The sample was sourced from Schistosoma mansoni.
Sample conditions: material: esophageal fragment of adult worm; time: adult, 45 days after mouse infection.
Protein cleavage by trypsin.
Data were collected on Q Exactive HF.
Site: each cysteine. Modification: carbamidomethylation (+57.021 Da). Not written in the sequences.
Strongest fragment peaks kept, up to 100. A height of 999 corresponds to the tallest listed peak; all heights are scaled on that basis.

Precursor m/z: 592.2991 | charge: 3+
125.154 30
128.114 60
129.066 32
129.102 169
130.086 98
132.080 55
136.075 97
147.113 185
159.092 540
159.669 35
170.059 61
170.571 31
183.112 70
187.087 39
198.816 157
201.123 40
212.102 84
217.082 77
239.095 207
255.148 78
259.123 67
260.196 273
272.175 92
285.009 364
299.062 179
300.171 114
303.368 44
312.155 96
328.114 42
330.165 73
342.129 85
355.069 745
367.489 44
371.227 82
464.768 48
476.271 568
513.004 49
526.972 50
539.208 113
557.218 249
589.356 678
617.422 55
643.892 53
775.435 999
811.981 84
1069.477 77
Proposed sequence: NPEDTLSSGVWLSELK
How sure: strong
Mods: none; Formula: C78H123N19O28; Calculated mass: 1773.8785 Da; Cleavages seen: 7 of 15; Residues whose order the peaks leave open: N1-P2, E3-T5, L6-V10, S13-E14
Ions assigned: 147.113 is y1, 260.196 is y2, 476.271 is y4, 589.356 is y5, 775.435 is y6, 212.102 is b2, 557.218 is b5, 129.102 is y1-H2O, 130.086 is y1-NH3, 371.227 is y3-H2O, 539.208 is b5-H2O, 183.112 is int LS-H2O, 201.123 is int LS, 217.082 is int DT, 272.175 is int WL-CO, 300.171 is int WL, 312.155 is int DTL-H2O, 330.165 is int DTL, 342.129 is int PED, 159.092 is W immonium